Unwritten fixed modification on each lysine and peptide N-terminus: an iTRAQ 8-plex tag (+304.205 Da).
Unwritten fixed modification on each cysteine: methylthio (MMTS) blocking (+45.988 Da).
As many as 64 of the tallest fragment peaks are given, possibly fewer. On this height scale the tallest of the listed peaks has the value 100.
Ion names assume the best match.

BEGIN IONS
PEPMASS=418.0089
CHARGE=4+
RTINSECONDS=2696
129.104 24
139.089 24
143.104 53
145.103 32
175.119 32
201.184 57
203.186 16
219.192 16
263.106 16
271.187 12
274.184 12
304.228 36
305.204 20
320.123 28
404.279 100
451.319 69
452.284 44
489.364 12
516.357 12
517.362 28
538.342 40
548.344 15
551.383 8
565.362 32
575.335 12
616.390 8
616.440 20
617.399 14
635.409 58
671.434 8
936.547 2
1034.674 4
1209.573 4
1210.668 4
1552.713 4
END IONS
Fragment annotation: 404.279 (b(1)), 451.319 (y(1)), 635.409 (y(3)), 538.342 (y(2)), 320.123 (int FDG), 517.362 (b(2)), 616.440 (b(3)), 617.399 (y(3)-H2O), 489.364 (a(2))
Proposed peptide: VIVFDGVPSK
Confidence: confident
Mods: only the fixed ones; Chemical formula: C64[13C]14H129N17[15N]2O20; Monoisotopic mass: 1668.0072 Da; Bond coverage: 6 of 9; Observed mass: 1668.006 Da; Residues the ladder does not order: F4-V7

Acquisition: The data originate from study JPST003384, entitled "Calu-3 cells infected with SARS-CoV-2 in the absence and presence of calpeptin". Sample: Homo sapiens. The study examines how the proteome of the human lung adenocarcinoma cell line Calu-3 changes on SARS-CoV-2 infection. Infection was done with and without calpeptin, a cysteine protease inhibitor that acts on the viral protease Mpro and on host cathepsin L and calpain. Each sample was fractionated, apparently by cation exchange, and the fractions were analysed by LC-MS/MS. The sample: strain: Calu-3; material: cells. Protein cleavage by trypsin. The mass spectrometer used for acquisition was TripleTOF 5600.